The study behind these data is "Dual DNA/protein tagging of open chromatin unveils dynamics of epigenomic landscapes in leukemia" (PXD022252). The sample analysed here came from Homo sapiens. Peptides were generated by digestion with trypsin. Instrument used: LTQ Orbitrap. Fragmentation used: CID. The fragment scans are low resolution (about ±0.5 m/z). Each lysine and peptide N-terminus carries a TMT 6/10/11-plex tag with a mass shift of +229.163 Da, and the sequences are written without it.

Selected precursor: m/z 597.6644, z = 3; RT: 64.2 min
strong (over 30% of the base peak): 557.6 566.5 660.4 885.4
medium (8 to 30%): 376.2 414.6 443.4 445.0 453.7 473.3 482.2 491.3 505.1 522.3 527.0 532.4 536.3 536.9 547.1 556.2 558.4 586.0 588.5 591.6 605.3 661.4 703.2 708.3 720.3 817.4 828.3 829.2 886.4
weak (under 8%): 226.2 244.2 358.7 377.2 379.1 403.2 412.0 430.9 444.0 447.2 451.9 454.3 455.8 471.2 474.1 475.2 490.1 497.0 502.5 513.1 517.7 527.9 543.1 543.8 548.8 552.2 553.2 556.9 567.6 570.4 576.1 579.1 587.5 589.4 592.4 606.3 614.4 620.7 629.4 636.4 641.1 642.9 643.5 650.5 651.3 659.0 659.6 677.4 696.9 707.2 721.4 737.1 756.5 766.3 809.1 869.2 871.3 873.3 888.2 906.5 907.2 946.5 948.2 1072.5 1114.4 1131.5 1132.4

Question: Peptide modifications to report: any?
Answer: No, none to report.

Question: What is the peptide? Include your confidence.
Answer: AVFIPAGWDNDK
How sure: 0.99
Runners-up: n/a

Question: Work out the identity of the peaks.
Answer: 376.2 (y1), 377.2 (y1 iso1), 414.6 (b6(2+)), 443.4 (b7(2+)), 453.7 (y5(2+)), 473.3 (y2-H2O or y6-H2O(2+)), 482.2 (y6(2+)), 491.3 (y2), 517.7 (y7(2+)), 536.3 (b8(2+)), 547.1 (b3), 566.5 (y8(2+)), 591.6 (prec-H2O(3+)), 605.3 (y3), 606.3 (y3 iso1), 660.4 (b4), 661.4 (b4 iso1), 703.2 (y4-NH3), 708.3 (b11(2+)), 720.3 (y4), 721.4 (y4 iso1), 885.4 (b7), 886.4 (b7 iso1), 906.5 (y5), 1131.5 (y8)